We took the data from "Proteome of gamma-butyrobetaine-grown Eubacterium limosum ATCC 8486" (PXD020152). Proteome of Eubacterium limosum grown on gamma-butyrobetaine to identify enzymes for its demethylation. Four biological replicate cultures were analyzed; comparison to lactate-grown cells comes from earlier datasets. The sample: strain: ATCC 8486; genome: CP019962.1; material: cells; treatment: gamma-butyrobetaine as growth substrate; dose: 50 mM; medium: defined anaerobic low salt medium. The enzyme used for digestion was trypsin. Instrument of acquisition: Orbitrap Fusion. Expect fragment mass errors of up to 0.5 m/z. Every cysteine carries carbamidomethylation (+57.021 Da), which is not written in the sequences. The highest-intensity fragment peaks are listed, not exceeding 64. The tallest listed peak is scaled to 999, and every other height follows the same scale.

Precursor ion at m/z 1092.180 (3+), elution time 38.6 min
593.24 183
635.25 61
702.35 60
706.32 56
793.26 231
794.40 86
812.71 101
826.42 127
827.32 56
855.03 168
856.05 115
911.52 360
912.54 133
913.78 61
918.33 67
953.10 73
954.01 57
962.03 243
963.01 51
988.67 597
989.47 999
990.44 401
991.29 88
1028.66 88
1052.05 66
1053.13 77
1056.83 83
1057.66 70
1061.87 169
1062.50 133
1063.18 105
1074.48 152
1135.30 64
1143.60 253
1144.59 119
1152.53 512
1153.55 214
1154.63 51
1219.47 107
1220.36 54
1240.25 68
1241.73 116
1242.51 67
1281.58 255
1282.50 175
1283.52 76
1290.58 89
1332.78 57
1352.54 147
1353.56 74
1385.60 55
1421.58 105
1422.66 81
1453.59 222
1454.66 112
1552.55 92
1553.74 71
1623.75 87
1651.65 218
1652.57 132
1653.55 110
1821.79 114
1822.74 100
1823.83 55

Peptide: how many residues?
30 residues.

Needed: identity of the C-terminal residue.
That is arginine (R).

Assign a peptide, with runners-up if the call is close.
{"YIVENEGLDGEAMMVGITAEYPVSLSDDTR": "99%"}

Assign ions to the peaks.
593.24 [y5]; 706.32 [y6]; 793.26 [y7]; 989.47 [y9]; 1152.53 [y10]; 1281.58 [y11]; 1352.54 [y12]; 1453.59 [y13]; 1623.75 [y15]; 812.71 [y15++]; 1028.66 [y19++]; 918.33 [b8]; 1219.47 [b11]; 1290.58 [b12]; 1421.58 [b13]; 1552.55 [b14]; 1651.65 [b15]; 826.42 [b15++]; 855.03 [b16++]; 1821.79 [b17]; 911.52 [b17++]; 962.03 [b18++]; 1061.87 [b20++]; 1143.60 [b21++]; 1241.73 [b23++]; 953.10 [b18-H2O++]; 988.67 [b19-H2O++]; 1053.13 [b20-H2O++]; 1332.78 [b25-H2O++]; 794.40 [y7 isotope]; 990.44 [y9 isotope]; 1153.55 [y10 isotope]; 1220.36 [b11 isotope]; 1282.50 [y11 isotope]; 1353.56 [y12 isotope]; 1422.66 [b13 isotope]; 1454.66 [y13 isotope]; 1553.74 [b14 isotope]; 1652.57 [b15 isotope]; 1822.74 [b17 isotope]

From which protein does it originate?
Rubrerythrin family protein (B2M23_05680, A0AAC9QSX9), residues 63 to 92.

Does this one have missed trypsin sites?
Zero.

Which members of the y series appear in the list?
y5, y6, y7, y9, y10, y11, y12, y13, y15 and y19.